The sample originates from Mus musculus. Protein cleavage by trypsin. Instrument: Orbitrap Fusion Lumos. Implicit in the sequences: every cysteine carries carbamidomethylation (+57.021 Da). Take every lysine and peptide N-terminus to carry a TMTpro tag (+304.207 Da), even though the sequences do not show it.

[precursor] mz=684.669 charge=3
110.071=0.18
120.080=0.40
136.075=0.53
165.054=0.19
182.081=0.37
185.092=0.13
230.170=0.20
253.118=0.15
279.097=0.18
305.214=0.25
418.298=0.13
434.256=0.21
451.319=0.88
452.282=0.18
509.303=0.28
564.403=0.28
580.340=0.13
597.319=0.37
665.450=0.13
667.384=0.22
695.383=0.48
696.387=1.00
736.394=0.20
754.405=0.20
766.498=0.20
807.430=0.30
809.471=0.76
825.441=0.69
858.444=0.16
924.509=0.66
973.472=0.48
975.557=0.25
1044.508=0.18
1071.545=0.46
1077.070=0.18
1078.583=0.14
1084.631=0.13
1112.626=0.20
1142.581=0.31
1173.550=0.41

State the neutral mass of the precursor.
Applying (m/z − 1.00728) × 3 yields 2050.985 Da.

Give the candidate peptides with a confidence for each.
1. FQSSAVM[Oxidation]ALQEASEAY: near certain

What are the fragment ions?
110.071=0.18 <?>
120.080=0.40 <imm F>
136.075=0.53 <imm Y>
165.054=0.19 <?>
182.081=0.37 <y1>
185.092=0.13 <?>
230.170=0.20 <?>
253.118=0.15 <y2>
279.097=0.18 <?>
305.214=0.25 <whole tag>
418.298=0.13 <?>
434.256=0.21 <?>
451.319=0.88 <?>
452.282=0.18 <b1>
509.303=0.28 <?>
564.403=0.28 <?>
580.340=0.13 <b2>
597.319=0.37 <?>
665.450=0.13 <?>
667.384=0.22 <?>
695.383=0.48 <?>
696.387=1.00 <?>
736.394=0.20 <b4-18>
754.405=0.20 <b4>
766.498=0.20 <?>
807.430=0.30 <b5-18>
809.471=0.76 <?>
825.441=0.69 <b5>
858.444=0.16 <?>
924.509=0.66 <b6>
973.472=0.48 <?>
975.557=0.25 <?>
1044.508=0.18 <?>
1071.545=0.46 <b7>
1077.070=0.18 <?>
1078.583=0.14 <b8-64>
1084.631=0.13 <?>
1112.626=0.20 <?>
1142.581=0.31 <b8>
1173.550=0.41 <?>

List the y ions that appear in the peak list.
y1 and y2.

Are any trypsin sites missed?
No missed sites.